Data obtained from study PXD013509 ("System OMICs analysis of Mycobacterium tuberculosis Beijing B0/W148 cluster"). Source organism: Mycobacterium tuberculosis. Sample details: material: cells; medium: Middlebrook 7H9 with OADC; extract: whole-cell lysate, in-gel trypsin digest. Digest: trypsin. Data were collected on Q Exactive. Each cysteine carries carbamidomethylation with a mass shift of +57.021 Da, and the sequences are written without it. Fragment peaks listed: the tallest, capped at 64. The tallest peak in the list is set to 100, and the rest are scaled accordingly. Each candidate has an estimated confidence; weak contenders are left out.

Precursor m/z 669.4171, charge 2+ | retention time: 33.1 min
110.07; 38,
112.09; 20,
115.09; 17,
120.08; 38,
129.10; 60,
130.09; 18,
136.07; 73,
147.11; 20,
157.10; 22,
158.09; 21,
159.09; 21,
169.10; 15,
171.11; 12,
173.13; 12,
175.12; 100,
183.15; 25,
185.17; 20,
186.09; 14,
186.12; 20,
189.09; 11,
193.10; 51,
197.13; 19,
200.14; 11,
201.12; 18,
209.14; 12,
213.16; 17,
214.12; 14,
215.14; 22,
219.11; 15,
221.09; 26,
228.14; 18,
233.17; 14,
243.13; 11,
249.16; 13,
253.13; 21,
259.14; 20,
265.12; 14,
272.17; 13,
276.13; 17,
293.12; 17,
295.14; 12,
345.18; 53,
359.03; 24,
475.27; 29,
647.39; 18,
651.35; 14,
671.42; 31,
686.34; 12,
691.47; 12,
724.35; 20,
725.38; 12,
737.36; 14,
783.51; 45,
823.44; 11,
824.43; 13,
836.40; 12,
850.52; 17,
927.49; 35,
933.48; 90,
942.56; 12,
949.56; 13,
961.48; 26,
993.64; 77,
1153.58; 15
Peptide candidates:
- TSRPIPVVVLTR (0.90)
Molecular formula: C60H108N18O16
Monoisotopic mass: 1336.8191 Da
Protein's organism: Mycobacterium tuberculosis
Precursor neutral mass: 1336.820 Da
Order not fixed by the main ion series: T1-S2, P4-I5, P6-V8, V9-T11
Peaks accounted for: 112.09 [immonium R-NH3], 158.09 [y1-NH3+], 175.12 [y1+], 189.09 [b2+], 259.14 [y2-NH3+], 345.18 [b3+], 783.51 [y7+], 850.52 [b8+], 993.64 [y9+]